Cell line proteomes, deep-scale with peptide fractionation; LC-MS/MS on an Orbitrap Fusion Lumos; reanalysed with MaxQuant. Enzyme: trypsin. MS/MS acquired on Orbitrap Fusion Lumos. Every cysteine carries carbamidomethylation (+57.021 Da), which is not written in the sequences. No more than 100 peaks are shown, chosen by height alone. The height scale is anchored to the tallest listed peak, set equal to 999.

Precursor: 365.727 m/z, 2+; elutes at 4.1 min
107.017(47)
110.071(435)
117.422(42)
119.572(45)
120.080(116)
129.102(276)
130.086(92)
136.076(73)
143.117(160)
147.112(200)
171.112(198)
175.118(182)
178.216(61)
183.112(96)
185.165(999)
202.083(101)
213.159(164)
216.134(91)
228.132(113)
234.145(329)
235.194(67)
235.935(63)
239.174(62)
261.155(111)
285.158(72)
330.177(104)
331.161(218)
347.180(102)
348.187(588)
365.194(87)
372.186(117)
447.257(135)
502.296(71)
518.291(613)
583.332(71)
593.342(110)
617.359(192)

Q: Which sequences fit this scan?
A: LVAVNSK
Conf.: confident

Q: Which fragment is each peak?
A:
147.11,y1
234.15,y2
348.19,y3
447.26,y4
518.29,y5
617.36,y6
213.16,b2
129.10,y1-H2O
130.09,y1-NH3
216.13,y2-H2O
330.18,y3-H2O
331.16,y3-NH3
185.17,a2
143.12,VA-CO internal
171.11,VA internal
202.08,NS internal
372.19,AVNS internal

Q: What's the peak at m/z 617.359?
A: That's y6 at m/z 617.359, in other words the last 6 residues (VAVNSK), charge 1+.

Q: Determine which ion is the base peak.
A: The identity of the m/z 185.165 peak is a2: the first 2 residues (LV), charge 1+, minus CO.

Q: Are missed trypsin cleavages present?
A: The peptide contains none.

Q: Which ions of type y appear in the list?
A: y1, y2, y3, y4, y5 and y6.